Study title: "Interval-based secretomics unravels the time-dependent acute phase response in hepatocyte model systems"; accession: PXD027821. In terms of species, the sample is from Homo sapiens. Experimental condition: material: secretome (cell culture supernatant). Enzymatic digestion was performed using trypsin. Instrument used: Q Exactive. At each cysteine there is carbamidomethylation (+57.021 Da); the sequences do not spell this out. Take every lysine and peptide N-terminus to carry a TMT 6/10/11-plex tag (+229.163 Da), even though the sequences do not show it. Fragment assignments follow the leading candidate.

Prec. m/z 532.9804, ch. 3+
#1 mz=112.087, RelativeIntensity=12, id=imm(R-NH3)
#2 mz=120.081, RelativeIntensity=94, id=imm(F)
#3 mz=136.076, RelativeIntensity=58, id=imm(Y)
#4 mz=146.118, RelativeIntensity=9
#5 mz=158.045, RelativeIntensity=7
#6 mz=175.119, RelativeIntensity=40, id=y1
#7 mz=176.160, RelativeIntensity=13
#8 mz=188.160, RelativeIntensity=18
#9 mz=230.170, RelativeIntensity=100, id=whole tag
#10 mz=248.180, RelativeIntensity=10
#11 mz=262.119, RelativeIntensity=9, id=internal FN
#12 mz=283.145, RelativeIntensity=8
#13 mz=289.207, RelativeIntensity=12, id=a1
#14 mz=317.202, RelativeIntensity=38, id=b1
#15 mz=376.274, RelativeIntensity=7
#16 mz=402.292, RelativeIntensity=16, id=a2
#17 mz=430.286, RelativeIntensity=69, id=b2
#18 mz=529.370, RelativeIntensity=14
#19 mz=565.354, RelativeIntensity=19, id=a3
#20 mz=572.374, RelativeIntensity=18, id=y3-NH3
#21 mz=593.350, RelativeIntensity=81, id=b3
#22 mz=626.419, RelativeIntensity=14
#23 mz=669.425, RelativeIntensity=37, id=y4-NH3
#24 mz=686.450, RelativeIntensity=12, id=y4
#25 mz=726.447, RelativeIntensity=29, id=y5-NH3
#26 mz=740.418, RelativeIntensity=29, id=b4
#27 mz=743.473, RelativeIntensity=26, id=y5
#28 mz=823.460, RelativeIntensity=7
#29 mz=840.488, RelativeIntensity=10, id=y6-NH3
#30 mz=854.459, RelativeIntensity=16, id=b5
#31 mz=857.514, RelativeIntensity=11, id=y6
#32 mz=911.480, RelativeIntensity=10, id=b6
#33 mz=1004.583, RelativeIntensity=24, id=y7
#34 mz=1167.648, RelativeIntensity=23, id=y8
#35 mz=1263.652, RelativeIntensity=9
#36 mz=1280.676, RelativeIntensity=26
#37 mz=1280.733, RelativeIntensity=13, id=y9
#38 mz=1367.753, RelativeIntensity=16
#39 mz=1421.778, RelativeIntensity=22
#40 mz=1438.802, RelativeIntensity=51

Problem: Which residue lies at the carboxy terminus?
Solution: The residue is arginine (R).

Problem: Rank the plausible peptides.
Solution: SLYFNGPGKR
Confidence: very high

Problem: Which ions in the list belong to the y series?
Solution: y1, y4, y5, y6, y7, y8 and y9.

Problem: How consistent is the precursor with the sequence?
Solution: Error +0.3 ppm vs. calculated m/z 532.9803.